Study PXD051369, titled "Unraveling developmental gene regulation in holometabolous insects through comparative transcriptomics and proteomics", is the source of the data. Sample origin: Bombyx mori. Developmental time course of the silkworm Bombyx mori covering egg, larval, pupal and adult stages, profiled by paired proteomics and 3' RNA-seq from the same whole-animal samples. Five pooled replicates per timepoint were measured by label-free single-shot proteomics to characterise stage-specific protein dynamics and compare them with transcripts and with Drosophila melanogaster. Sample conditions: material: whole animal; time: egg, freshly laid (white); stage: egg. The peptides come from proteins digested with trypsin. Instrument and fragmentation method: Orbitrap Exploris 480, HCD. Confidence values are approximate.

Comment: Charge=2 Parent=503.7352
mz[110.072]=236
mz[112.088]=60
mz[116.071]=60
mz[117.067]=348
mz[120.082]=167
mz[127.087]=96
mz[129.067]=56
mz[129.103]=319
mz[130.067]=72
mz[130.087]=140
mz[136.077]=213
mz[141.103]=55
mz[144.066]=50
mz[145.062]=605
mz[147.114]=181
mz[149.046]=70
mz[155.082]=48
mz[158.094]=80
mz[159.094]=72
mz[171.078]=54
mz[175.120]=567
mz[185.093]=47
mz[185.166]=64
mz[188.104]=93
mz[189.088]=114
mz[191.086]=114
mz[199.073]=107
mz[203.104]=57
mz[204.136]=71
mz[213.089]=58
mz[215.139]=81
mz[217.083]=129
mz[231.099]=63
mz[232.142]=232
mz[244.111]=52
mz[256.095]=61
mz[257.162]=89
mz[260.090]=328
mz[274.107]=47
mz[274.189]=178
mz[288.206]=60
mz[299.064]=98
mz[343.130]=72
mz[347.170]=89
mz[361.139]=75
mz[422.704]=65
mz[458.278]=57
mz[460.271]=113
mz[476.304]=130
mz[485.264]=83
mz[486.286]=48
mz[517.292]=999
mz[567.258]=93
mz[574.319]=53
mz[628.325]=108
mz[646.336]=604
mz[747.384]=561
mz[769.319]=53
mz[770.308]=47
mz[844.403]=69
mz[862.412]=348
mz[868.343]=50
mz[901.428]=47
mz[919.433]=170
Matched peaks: Imm-R-NH3 112.088 | a2 117.067 | b2 145.062 | y1-NH3 158.094 | Imm-W 159.094 | y1 175.120 | internal DT-CO 189.088 | internal DT-H2O 199.073 | internal TE-CO 203.104 | internal TE-H2O 213.089 | internal DT 217.083 | internal TE 231.099 | internal GW 244.111 | internal GDT-H2O 256.095 | y2-NH3 257.162 | b3 260.090 | internal GDT 274.107 | y2 274.189 | b4-H2O 343.130 | b4 361.139 | y7-H2O++ 422.704 | y3 460.271 | y4 517.292 | y5-H2O 628.325 | y5 646.336 | y6 747.384 | y7-H2O 844.403 | y7 862.412 | y8-H2O 901.428 | y8 919.433
Match: SGDTEGWVR
Estimated confidence: confident
Modifications: none
Error: +4.2 ppm
Cleavages seen: 8 of 8